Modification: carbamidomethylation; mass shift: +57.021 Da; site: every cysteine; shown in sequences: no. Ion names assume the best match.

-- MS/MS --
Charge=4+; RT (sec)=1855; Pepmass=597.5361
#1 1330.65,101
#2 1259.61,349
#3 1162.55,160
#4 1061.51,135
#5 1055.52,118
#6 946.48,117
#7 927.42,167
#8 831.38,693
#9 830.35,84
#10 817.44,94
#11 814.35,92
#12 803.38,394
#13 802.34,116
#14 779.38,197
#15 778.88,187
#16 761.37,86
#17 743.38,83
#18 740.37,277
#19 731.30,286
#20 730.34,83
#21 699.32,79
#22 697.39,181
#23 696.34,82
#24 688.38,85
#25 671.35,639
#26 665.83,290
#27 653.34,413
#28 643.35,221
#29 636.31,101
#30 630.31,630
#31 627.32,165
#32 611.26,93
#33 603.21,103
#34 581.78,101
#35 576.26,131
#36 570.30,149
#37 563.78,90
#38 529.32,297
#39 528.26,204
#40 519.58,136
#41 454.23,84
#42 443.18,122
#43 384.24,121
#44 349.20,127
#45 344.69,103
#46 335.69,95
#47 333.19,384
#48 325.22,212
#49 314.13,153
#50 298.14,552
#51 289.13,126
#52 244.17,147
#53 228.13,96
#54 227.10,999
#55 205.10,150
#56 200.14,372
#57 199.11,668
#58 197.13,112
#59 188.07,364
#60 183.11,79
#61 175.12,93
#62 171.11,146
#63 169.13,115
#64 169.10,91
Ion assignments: y1 = 205.10; y2 = 333.19; y4 = 529.32; y6 = 817.44; y7 = 946.48; y8 = 1061.51; y9 = 1162.55; y9^2 = 581.78; y10 = 1259.61; y10^2 = 630.31; y11 = 1330.65; y11^2 = 665.83; y12^2 = 730.34; y13^2 = 778.88; y13^3 = 519.58; b2 = 228.13; b3 = 384.24; b5 = 570.30; b6 = 671.35; b7 = 831.38; b6-18 = 653.34; b7-17 = 814.35; a2 = 200.14; a6 = 643.35; a7 = 803.38; int AP = 169.10; int PV-28 = 169.13; int PT-28 = 171.11; int PV = 197.13; int PT = 199.11; int PE = 227.10; int CK = 289.13; int PEA = 298.14; int PTD = 314.13; int KPV = 325.22; int PTDE = 443.18; int PTDEC = 603.21; int PTDECK = 731.30; y13^2 iso1 = 779.38
Peptide call: NLREGTCPEAPTDECKPVKW
Certainty: near certain
Modified residues: only the fixed ones; Precursor mass error: +4.5 ppm; Backbone bonds with an ion: 15 of 19; Source protein: Serotransferrin (TF, P02787); Organism: Homo sapiens; Measured neutral mass: 2386.115 Da

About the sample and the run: Species of origin: Homo sapiens. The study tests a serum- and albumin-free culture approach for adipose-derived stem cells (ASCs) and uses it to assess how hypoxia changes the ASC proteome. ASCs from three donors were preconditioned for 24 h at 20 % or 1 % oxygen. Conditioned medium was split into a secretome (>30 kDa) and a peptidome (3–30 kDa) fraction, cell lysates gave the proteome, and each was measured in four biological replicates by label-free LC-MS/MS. Sample details: strain: primary adipose-derived stem cells; medium: StemPro E8 serum- and albumin-free medium; time: 24 h preconditioning; method: nanoUPLC C18 reversed phase, Q Exactive Plus, positive mode, label-free. Fragmentation type: HCD.